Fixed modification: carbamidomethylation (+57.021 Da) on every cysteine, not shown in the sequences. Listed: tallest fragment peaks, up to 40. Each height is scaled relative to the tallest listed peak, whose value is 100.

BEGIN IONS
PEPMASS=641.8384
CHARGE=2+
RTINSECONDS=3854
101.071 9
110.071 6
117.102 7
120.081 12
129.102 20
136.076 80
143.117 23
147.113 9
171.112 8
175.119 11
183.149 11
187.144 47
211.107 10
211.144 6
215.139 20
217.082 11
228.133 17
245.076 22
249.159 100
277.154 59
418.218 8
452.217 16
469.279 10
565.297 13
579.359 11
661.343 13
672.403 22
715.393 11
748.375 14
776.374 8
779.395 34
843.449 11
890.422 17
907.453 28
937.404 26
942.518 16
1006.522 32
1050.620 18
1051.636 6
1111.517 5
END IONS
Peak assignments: 147.11 [y(1)+]; 452.22 [y(4)+]; 565.30 [y(5)+]; 779.40 [y(7)+]; 907.45 [y(8)+]; 1006.52 [y(9)+]; 277.15 [b(2)+]; 129.10 [y(1)-H2O+]; 715.39 [y(7)-CH4SO+]; 843.45 [y(8)-CH4SO+]; 890.42 [y(8)-NH3+]; 942.52 [y(9)-CH4SO+]; 249.16 [a(2)+]; 228.13 [internal VQ]; 101.07 [Q immonium]; 136.08 [Y immonium]
Likeliest peptide: LYVQDVLM[Oxidation]ASK
Probability correct: 99%
Competing matches: none
Mods: oxidation on M8; Calculated mass: 1281.6639 Da; Intensity explained: 59%; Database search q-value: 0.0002; Measured neutral mass: 1281.662 Da; Residues the ladder does not order: L1-Y2, D5-V6, M8-S10

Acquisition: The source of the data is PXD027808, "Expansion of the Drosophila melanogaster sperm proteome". The material is from Drosophila melanogaster. Recorded for this sample: strain: w1118; material: sperm from seminal vesicles; time: 7 days old; medium: cornmeal medium. Peptides were generated by digestion with trypsin. The measurements were made on Q Exactive.